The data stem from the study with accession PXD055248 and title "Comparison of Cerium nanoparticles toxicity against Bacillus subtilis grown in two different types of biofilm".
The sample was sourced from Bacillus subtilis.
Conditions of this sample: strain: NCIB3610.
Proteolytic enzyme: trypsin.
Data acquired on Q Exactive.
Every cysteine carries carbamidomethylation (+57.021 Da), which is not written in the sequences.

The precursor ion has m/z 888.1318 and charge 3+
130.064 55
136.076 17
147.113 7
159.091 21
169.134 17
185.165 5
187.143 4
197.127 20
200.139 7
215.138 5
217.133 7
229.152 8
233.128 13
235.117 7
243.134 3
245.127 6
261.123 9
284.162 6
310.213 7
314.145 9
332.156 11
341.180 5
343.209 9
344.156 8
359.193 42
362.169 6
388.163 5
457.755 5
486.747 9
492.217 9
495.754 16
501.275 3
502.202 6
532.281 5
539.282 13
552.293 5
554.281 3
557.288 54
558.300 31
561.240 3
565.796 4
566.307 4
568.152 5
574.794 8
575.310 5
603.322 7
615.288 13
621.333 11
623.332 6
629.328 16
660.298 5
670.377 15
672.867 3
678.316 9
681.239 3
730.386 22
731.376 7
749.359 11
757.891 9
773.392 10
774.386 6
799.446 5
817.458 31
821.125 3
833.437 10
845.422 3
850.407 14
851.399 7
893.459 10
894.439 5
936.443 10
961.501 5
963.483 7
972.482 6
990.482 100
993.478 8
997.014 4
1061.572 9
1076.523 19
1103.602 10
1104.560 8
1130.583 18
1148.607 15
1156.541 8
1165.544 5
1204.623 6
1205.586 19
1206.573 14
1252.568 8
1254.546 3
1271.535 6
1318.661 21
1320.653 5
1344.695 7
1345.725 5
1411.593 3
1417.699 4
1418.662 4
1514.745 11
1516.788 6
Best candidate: ITAPHTPVPFSPVLEDQYLPTPDK - firm
PTMs: none
Precursor error: +1.7 ppm
Matched intensity: 38%
Cleavages seen: 16 of 23
From protein: Acetoin:2,6-dichlorophenolindophenol oxidoreductase subunit beta (acoB, O34591)
Location: 304-327
Species: Bacillus subtilis
Order not fixed by the main ion series: I1-T2, A3-T6, P7-V8, P20-T21, P22-D23
Identified fragments: y1+ +K = 147.113, y3+ +PD = 359.193, y5+ +PT = 557.288, y6+ +L = 670.377, y7+ +Y = 833.437, y8+ +Q = 961.501, y9+ +D = 1076.523, y10+ +E = 1205.586, y11+ +L = 1318.661, y12+ +V = 1417.699, y13+ +P = 1514.745, y13++ = 757.891, b2+ +IT = 215.138, b6+ = 621.333, b8+ +PV = 817.458, b9++ +P = 457.755, b10+ +F = 1061.572, b11+ +S = 1148.607, b12++ +P = 623.332, b13++ +V = 672.867, b18++ = 997.014, y3-H2O+ = 341.180, y5-H2O+ = 539.282, b2-H2O+ = 197.127, b6-H2O+ = 603.322, b8-H2O+ = 799.446, b11-H2O+ = 1130.583, b11-H2O++ = 565.796, a2+ = 187.143, internal SPV = 284.162, internal PVL = 310.213, internal PVLED = 554.281, immonium Y = 136.076